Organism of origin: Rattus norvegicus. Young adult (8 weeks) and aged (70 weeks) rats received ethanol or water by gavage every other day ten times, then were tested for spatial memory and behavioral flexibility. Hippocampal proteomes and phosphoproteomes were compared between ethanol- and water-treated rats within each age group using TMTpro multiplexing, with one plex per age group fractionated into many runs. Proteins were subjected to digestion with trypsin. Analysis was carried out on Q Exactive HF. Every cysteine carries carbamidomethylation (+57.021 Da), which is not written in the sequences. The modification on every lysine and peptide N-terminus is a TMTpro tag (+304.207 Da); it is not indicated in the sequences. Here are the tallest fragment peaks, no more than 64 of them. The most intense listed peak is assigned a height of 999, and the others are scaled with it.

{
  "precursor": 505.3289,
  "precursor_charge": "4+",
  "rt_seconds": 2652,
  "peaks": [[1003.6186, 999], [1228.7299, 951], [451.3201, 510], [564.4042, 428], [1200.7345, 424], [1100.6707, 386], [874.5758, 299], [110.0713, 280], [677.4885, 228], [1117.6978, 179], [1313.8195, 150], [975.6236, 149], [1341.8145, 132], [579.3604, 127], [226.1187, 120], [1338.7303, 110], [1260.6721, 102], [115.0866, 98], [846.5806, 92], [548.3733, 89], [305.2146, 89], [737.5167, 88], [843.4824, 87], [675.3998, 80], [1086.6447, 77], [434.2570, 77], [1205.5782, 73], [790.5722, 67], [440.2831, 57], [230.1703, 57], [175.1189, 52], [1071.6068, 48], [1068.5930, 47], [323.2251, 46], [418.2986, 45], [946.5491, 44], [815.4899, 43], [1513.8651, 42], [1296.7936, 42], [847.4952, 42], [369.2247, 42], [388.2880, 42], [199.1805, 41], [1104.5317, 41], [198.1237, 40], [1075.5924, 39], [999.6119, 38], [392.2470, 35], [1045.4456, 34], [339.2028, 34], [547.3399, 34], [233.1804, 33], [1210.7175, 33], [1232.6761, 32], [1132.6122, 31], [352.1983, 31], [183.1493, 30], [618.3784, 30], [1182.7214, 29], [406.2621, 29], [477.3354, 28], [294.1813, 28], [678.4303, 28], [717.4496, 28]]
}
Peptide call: KHEPQILIK
Conf.: 99%
Close rivals: none
Elemental formula: C75[13C]21H163N17[15N]6O22; Calculated monoisotopic mass: 2017.2870 Da; Precursor mass error: -0.2 ppm; Intensity explained: 70%; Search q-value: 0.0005; Precursor neutral mass: 2017.286 Da; Order taken from the database: none
Ion assignments:
* 110.0713 = immonium H
* 198.1237 = int(PQ-CO)
* 226.1187 = int(PQ)
* 305.2146 = whole tag
* 339.2028 = int(PQI)
* 451.3201 = y1
* 564.4042 = y2
* 677.4885 = y3
* 737.5167 = b1
* 790.5722 = y4
* 846.5806 = a2
* 874.5758 = b2
* 975.6236 = a3
* 1003.6186 = b3
* 1100.6707 = b4
* 1200.7345 = a5
* 1210.7175 = b5-H2O
* 1228.7299 = b5
* 1313.8195 = a6
* 1341.8145 = b6